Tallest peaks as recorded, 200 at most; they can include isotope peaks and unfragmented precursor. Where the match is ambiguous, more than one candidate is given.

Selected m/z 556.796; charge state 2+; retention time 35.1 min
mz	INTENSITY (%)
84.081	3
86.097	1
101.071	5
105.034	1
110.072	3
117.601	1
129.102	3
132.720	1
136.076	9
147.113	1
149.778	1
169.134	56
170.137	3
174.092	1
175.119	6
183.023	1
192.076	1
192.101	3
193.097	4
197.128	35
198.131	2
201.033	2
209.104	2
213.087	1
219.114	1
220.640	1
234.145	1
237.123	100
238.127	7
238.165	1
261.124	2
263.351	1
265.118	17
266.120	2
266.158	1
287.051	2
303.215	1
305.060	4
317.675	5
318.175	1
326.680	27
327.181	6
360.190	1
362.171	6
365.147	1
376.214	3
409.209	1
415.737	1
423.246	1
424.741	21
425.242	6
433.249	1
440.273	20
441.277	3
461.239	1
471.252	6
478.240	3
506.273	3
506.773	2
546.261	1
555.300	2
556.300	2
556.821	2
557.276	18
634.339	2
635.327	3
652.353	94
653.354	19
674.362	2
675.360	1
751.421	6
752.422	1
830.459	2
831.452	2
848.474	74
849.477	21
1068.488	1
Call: TYPVPDHKR
ID confidence: secure
Other candidates: -
Elemental formula: C50H77N15O14
Share of listed intensity explained: 89%
Bonds covered: 7 of 8
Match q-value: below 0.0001
Measured neutral mass: 1111.577 Da
Residues whose order the peaks leave open: P5-D6
Explained peaks: [(84.081, "K-NH3 immonium"), (110.072, "H immonium"), (136.076, "Y immonium"), (169.134, "internal PV-CO"), (170.137, "internal PV-CO 13C"), (175.119, "y1"), (197.128, "internal PV"), (198.131, "internal PV 13C"), (213.087, "internal PD"), (237.123, "a2"), (238.127, "a2 13C"), (261.124, "internal YP"), (265.118, "b2"), (266.120, "b2 13C"), (303.215, "y2"), (317.675, "y5-H2O 2+"), (318.175, "y5-H2O 2+ 13C"), (326.680, "y5 2+"), (327.181, "y5 2+ 13C"), (360.190, "internal YPV"), (362.171, "b3"), (376.214, "y6 2+"), (409.209, "internal PVPD"), (415.737, "y7-H2O 2+"), (423.246, "y3-NH3"), (424.741, "y7 2+"), (425.242, "y7 2+ 13C"), (440.273, "y3"), (441.277, "y3 13C"), (461.239, "b4"), (478.240, "internal PDHK"), (506.273, "y8 2+"), (506.773, "y8 2+ 13C"), (634.339, "y5-H2O"), (635.327, "y5-NH3"), (652.353, "y5"), (653.354, "y5 13C"), (674.362, "internal PVPDHK"), (675.360, "internal PVPDHK 13C"), (751.421, "y6"), (752.422, "y6 13C"), (830.459, "y7-H2O"), (831.452, "y7-NH3"), (848.474, "y7"), (849.477, "y7 13C")]

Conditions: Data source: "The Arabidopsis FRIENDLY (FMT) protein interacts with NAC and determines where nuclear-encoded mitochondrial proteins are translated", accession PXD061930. Material from Arabidopsis thaliana was analysed. Experimental condition: material: seedlings; time: 8 days growth, 6 h biotin labelling; medium: liquid medium; extract: streptavidin-purified biotinylated proteins, on-bead trypsin digest. Digestion protease: trypsin. Measured on Q Exactive Plus.